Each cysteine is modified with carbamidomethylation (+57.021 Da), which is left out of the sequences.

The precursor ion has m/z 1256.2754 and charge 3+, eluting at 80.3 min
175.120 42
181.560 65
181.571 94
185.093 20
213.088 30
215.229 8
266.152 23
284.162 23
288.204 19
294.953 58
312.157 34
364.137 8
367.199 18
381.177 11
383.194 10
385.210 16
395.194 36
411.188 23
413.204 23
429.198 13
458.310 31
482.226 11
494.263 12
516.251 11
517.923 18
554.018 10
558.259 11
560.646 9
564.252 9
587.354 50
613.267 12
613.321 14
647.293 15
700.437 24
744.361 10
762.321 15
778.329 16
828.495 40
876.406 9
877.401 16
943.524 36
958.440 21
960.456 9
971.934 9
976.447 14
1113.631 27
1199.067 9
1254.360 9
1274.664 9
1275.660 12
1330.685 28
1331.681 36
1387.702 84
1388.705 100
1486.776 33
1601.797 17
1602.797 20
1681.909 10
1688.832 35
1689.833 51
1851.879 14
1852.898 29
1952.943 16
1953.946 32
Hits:
* IDPSVTMMTVEEK[+42.0106]PDVTYSDVGGCK[+42.0106]DQIEK[+42.0106]LR | 0.85
* something unlisted | 0.15
Molecular formula: C160H260N40O58S3 | Bonds covered: 18 of 31 | Protein: 26S proteasome regulatory subunit 7 homolog (RPT1, P33299) | Protein positions: 191-222 | Protein's organism: Saccharomyces cerevisiae | Observed mass: 3765.804 Da
Matched peaks: 175.120 -> y1, 266.152 -> int(PSV-H2O), 284.162 -> int(PSV), 288.204 -> y2, 312.157 -> int(PDV), 364.137 -> int(TMM), 383.194 -> int(K[+42.0106]PD), 385.210 -> a4, 395.194 -> b4-H2O, 411.188 -> int(EEK[+42.0106]-H2O), 413.204 -> b4, 429.198 -> int(EEK[+42.0106]), 458.310 -> y3, 494.263 -> b5-H2O, 516.251 -> int(PSVTM), 587.354 -> y4, 613.321 -> b6, 647.293 -> int(PSVTMM), 700.437 -> y5, 744.361 -> b7, 828.495 -> y6, 943.524 -> y7, 976.447 -> b9, 1113.631 -> y8, 1330.685 -> y10, 1331.681 -> y10 13C, 1387.702 -> y11, 1388.705 -> y11 13C, 1486.776 -> y12, 1601.797 -> y13, 1602.797 -> y13 13C, 1688.832 -> y14, 1689.833 -> y14 13C, 1952.943 -> y16, 1953.946 -> y16 13C

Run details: The analysed material came from Saccharomyces cerevisiae. Sample conditions: material: cells; medium: medium lacking leucine and uracil. Protease for the digest: trypsin. Fragmentation by HCD; spectra measured on Orbitrap Eclipse.